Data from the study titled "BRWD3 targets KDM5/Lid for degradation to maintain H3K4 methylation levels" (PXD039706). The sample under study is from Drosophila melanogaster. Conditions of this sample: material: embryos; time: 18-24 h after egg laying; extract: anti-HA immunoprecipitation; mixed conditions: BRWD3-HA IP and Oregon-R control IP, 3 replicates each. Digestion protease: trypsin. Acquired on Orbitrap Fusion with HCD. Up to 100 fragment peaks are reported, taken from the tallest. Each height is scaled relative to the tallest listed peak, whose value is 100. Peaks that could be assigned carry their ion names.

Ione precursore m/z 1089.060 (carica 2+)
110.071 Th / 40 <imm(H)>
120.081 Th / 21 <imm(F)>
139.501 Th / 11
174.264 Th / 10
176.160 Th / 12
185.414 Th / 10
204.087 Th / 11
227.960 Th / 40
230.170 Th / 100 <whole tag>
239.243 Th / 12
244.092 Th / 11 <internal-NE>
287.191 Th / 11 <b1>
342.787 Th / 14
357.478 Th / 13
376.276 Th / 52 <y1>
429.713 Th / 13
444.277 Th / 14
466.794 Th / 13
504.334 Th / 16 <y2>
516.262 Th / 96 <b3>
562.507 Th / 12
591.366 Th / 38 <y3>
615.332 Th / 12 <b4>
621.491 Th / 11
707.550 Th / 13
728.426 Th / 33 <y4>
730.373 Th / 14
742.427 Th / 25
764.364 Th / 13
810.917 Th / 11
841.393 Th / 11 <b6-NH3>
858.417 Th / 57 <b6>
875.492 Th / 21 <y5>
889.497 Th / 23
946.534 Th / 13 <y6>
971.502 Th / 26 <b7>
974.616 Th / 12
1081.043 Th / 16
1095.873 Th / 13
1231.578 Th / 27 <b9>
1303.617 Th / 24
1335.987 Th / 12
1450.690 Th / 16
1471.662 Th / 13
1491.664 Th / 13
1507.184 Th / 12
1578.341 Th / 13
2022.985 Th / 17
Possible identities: {"[+229.1629]-GNDVNELMEAFHSQK[+229.1629]": "99%"}
Formula: C88[13C]8H151N23[15N]2O30S
Measured neutral mass: 2176.105 Da
Residues whose order the peaks leave open: N2-D3, N5-E6, M8-E9